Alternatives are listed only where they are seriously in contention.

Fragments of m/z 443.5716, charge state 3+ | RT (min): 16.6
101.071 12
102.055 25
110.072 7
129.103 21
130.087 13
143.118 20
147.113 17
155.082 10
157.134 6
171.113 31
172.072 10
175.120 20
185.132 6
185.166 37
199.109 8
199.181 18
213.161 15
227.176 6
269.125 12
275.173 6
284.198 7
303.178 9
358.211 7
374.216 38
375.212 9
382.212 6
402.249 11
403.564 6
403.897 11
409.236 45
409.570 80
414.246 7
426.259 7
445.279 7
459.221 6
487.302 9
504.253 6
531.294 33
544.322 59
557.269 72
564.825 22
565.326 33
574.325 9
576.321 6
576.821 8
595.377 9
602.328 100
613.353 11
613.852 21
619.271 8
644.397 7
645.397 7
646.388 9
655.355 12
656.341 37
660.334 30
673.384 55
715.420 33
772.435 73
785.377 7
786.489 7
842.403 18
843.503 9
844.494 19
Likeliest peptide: GREVDVEGLAQR
Conf.: 99%
Not ruled out: n/a
PTMs: none; Calculated mass: 1327.6844 Da; Mass error: +6.4 ppm; Explained intensity: 30%; Bond coverage: 7 of 11; Precursor neutral mass: 1327.693 Da; Residues the ladder does not order: G1-D5
Peak assignments:
175.120 → y1 +R
303.178 → y2 +Q
374.216 → y3 +A
487.302 → y4 +L
544.322 → y5 +G
772.435 → y7 +VE
557.269 → b5
656.341 → b6 +V
785.377 → b7 +E
842.403 → b8 +G
655.355 → y6-H2O
101.071 → Imm-Q
102.055 → Imm-E
Likely also present: LGIAEQVR/2 at m/z 443.26, with b2 171.113, b3 284.198, y3 402.249, y4 531.294, y5 602.328

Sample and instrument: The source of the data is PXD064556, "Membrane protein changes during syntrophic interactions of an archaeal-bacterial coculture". The study covers Nitratidesulfovibrio vulgaris str. Hildenborough and Methanococcus maripaludis S2. Digestion: trypsin. Fragmentation was carried out by HCD, with Orbitrap Exploris 480 as the instrument.